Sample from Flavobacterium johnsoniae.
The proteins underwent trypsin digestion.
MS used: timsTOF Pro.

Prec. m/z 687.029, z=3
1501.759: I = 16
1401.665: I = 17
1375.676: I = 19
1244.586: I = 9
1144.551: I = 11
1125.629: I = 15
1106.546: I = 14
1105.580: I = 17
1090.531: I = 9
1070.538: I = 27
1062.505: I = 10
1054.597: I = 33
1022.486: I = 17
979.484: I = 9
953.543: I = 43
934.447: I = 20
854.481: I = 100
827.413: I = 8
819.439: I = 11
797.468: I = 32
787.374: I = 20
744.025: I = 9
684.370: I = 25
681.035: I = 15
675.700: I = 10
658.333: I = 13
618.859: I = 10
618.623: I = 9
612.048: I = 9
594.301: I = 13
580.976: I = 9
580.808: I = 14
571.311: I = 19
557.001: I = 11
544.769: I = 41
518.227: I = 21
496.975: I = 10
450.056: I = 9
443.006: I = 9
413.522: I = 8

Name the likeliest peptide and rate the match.
EKEAISEFATVGIYLFNK [near certain, 99%]

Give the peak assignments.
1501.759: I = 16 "?"
1401.665: I = 17 "?"
1375.676: I = 19 "?"
1244.586: I = 9 "?"
1144.551: I = 11 "?"
1125.629: I = 15 "y10"
1106.546: I = 14 "b10"
1105.580: I = 17 "?"
1090.531: I = 9 "?"
1070.538: I = 27 "?"
1062.505: I = 10 "?"
1054.597: I = 33 "y9"
1022.486: I = 17 "?"
979.484: I = 9 "?"
953.543: I = 43 "y8"
934.447: I = 20 "b8"
854.481: I = 100 "y7"
827.413: I = 8 "?"
819.439: I = 11 "?"
797.468: I = 32 "y6"
787.374: I = 20 "b7"
744.025: I = 9 "?"
684.370: I = 25 "y5"
681.035: I = 15 "precursor-H2O+++"
675.700: I = 10 "?"
658.333: I = 13 "b6"
618.859: I = 10 "?"
618.623: I = 9 "?"
612.048: I = 9 "?"
594.301: I = 13 "b11-H2O++"
580.976: I = 9 "?"
580.808: I = 14 "?"
571.311: I = 19 "b5"
557.001: I = 11 "?"
544.769: I = 41 "b10-H2O++"
518.227: I = 21 "?"
496.975: I = 10 "?"
450.056: I = 9 "?"
443.006: I = 9 "?"
413.522: I = 8 "?"